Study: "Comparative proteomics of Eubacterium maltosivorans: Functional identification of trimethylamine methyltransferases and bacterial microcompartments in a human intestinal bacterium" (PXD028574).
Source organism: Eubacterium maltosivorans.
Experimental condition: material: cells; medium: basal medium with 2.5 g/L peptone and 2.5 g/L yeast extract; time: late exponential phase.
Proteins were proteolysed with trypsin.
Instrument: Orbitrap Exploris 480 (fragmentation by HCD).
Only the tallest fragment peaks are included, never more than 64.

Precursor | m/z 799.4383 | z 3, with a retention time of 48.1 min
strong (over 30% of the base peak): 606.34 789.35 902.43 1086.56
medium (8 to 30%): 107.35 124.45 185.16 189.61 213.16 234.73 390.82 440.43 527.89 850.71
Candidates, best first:
#1 VILDKMPILMGVAILENQQDR	probable, 90%
Modifications: none
Elemental formula: C105H182N28O31S2
Mass error: -1.5 ppm
Explained intensity: 57%
Protein match: DUF2088 domain-containing protein (CPZ25_002755, A0A4P9C4G8)
Residues: 164-184
Organism: Eubacterium maltosivorans
Precursor neutral mass: 2395.293 Da
Order not shown by the fragments: V1-I2, L3-G11, A13-I14, E16-R21
Peak assignments: 789.35 -> y6 | 902.43 -> y7 +L | 1086.56 -> y9 +AI | 213.16 -> b2 +VI | 606.34 -> b11++ | 185.16 -> a2